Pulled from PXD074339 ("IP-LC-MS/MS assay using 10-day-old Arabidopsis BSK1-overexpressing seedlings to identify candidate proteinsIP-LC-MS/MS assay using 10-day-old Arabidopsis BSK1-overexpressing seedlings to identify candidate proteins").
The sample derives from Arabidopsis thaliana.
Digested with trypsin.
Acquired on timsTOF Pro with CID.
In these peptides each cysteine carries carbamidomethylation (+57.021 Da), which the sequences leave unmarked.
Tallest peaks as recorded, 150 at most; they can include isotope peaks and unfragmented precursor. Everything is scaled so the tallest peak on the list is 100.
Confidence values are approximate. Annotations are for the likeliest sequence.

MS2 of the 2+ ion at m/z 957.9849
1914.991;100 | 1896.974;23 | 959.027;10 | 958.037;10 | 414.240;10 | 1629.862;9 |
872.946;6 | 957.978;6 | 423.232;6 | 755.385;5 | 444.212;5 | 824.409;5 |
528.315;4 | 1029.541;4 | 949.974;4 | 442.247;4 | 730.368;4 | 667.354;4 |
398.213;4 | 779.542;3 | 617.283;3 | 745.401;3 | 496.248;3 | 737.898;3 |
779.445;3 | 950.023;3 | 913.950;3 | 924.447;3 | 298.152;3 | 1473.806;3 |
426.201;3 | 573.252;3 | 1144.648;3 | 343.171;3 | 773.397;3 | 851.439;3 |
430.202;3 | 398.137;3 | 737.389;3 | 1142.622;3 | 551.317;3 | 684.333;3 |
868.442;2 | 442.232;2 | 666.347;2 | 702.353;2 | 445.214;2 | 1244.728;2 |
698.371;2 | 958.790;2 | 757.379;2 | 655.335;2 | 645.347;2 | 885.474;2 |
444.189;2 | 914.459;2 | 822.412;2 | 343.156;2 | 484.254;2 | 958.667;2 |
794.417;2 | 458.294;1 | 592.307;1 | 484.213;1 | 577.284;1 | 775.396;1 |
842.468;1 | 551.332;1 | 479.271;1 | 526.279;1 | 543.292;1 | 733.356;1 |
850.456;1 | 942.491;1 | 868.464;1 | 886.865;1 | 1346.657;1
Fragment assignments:
b4	343.16
a5	414.24
y3	423.23
b5	442.23
b6	543.29
y4	551.32
y5	666.35
y12++	737.39
b14-H2O++	737.90
y6	779.45
b9-H2O	868.44
y15++	872.95
y7	942.49
y8	1029.54
y9	1142.62
b13-H2O	1346.66
y14	1629.86
precursor	1914.99
Call: VADGVTETISYLDKFEK, probability 90%
PTMs: none; Mass error: -3.6 ppm; Intensity explained: 47%; Order taken from the database: V1-A2, E7-T8, F15-K17